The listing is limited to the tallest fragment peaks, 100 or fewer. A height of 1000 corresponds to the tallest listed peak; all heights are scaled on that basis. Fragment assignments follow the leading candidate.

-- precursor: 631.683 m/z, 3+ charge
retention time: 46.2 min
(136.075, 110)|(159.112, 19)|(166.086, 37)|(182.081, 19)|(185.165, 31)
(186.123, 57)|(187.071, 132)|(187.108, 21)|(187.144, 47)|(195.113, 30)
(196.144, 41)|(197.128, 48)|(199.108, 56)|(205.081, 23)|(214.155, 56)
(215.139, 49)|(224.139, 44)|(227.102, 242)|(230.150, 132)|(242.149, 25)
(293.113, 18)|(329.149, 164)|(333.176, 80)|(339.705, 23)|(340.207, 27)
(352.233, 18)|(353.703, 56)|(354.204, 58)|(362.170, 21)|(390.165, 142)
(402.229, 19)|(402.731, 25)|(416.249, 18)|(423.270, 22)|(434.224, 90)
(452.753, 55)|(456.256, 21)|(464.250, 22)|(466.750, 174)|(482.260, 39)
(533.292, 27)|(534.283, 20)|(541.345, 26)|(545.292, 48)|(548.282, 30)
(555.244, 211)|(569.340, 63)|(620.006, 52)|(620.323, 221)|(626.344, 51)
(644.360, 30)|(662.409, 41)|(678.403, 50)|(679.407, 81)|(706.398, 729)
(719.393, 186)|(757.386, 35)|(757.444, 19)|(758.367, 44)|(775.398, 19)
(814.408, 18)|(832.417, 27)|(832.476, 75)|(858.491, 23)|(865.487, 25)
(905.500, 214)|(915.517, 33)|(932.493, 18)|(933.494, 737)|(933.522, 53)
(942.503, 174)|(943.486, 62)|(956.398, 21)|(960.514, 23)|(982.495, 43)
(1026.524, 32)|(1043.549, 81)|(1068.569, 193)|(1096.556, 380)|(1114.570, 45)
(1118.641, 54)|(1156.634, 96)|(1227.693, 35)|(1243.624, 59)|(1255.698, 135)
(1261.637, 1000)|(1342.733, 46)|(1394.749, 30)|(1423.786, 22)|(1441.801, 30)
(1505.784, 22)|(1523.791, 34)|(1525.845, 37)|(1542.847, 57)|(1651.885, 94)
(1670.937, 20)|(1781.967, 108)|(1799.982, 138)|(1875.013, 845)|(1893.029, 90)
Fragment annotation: y2 +EG (205.081), y3 +K (333.176), y4 +T (434.224), y5 +V (533.292), y6 +S (620.323), y7 +V (719.393), y8 +L (832.476), y9 +T (933.522), y11 +GK (1118.641), y13 +FE (1394.749), y14 +E (1523.791), y15 +K (1651.885), b2 +QL (242.149), b6 (775.398), b7 +G (832.417), b8 +K (960.514), y2-H2O (187.071), y9-H2O (915.517), y14-H2O (1505.784), b2-H2O (224.139), b3-H2O (352.233), b4-NH3 (482.260), b6-H2O (757.386), b6-NH3 (758.367), b7-H2O (814.408), b8-H2O (942.503), b8-NH3 (943.486), b9-H2O (1043.549), b10-H2O (1156.634), b11-H2O (1255.698), b12-H2O (1342.733), b13-H2O (1441.801), b14-H2O (1542.847), b15-H2O (1670.937), b16-H2O (1799.982), a2 (214.155), precursor (1893.029), int SVTK (416.249)
Suggested sequence: QLKEFEGKTLVSVTKEG
ID confidence: 99%
Next best: -
Mods: none
Monoisotopic mass: 1892.0255 Da
Share of listed intensity explained: 26%
Protein match: Heat shock protein HSP 90-alpha (HSP90AA1, P07900)
Protein's organism: Homo sapiens
Order not shown by the fragments: Q1-L2, F5-E6, E16-G17

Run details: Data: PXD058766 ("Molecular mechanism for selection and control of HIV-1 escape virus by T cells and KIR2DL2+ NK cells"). Organisms in this study: Homo sapiens and Human immunodeficiency virus 1. Sample details: strain: CD4.221-C*12:02; material: B lymphoblastoid cells; treatment: HIV-1 NL4-3 infection; genotype: virus wild type; time: 3 days post infection; extract: HLA class I peptides (W6/32 immunoprecipitation); fraction: odd fraction pool. Sample preparation did not include digestion with a protease. The instrument was Q Exactive HF.